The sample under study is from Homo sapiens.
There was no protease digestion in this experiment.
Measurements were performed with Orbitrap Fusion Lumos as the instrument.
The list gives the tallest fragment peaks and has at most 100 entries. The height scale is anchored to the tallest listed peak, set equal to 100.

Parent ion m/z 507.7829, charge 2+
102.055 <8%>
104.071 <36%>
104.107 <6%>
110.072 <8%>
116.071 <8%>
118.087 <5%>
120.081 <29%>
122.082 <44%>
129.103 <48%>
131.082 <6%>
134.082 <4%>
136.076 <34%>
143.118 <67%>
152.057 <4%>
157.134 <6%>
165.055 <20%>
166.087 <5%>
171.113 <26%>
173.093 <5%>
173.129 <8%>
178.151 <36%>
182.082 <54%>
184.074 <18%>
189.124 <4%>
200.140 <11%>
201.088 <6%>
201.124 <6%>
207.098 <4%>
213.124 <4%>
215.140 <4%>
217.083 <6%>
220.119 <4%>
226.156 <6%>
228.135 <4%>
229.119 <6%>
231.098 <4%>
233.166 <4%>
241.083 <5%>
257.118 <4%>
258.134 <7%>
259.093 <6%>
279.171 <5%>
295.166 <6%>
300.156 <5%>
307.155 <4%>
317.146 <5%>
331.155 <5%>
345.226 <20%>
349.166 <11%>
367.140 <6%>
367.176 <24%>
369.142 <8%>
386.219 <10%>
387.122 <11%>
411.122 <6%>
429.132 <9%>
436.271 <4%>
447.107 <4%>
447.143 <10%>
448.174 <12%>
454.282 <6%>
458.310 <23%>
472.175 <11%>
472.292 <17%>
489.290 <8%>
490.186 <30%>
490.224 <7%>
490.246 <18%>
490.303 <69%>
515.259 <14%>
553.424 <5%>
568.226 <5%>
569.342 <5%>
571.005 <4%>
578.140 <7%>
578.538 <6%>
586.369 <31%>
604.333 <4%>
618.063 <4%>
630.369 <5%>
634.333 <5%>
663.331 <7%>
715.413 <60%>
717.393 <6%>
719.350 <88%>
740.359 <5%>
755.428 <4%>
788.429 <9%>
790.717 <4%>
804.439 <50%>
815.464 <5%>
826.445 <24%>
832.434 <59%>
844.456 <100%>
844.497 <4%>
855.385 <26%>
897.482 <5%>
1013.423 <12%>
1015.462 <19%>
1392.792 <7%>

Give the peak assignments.
y7 844.456, a2 143.118, y6 715.413, y5 586.369, b2 171.113, b7 826.445, y4 458.310, y3 345.226, immonium E 102.055, b8 897.482, y5-NH3 569.342, y1 118.087, b3 300.156, y2 189.124

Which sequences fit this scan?
GLEEQLRAV [99%]

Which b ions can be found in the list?
b2, b3, b7 and b8.

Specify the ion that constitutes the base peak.
It is y7 at m/z 844.456: the last 7 residues (EEQLRAV), charge 1+.